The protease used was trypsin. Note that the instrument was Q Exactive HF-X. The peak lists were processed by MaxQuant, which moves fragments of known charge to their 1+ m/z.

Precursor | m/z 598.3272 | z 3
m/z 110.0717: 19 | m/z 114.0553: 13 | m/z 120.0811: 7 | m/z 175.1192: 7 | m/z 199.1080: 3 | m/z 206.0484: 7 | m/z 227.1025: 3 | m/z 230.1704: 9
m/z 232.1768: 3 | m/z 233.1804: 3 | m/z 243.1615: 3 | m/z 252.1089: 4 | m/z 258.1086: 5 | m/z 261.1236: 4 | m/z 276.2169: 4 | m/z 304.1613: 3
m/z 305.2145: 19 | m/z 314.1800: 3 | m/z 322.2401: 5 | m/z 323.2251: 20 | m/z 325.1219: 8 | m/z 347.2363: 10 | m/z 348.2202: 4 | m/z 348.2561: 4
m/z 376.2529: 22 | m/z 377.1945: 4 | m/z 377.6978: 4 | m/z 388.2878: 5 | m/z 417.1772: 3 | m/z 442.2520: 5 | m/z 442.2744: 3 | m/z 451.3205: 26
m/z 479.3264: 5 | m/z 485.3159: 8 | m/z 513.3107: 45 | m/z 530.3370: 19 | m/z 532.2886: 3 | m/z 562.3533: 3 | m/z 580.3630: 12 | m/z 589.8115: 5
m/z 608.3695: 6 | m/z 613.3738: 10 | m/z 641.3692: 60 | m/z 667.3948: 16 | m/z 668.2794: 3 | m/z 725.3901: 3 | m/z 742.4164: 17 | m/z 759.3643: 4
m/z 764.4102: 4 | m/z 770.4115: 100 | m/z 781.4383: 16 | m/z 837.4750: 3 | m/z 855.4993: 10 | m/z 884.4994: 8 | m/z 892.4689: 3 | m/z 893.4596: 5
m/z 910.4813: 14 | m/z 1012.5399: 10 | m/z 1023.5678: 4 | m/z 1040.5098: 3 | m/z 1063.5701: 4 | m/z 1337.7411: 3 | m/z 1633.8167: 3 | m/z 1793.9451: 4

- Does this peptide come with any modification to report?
  Yes, the following: a TMTpro tag on the N-terminus and a TMTpro tag on K10.

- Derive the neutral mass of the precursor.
  1791.960 Da, the result of (m/z minus 1.00728) times 3.

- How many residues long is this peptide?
  It contains 10 residues.

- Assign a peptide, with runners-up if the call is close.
  [TMTpro]-AHQEIENSEK[TMTpro]
Certainty: high

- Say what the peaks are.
  110.07: immonium H | 258.11: internal-QE | 305.21: whole tag | 348.26: a1 | 376.25: b1 | 377.19: b4-NH3++ | 442.25: b5++ | 451.32: y1 | 485.32: a2 | 513.31: b2 | 562.35: y2-H2O | 580.36: y2 | 613.37: a3 | 641.37: b3 | 667.39: y3 | 742.42: a4 | 764.41: y4-NH3 | 770.41: b4 | 781.44: y4 | 892.47: y5-H2O | 893.46: y5-NH3 | 910.48: y5 | 1012.54: b6 | 1023.57: y6

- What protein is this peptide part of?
  ASNSD1 upstream open reading frame protein (ASDURF, A0A9F5IC80), residues 97 to 106.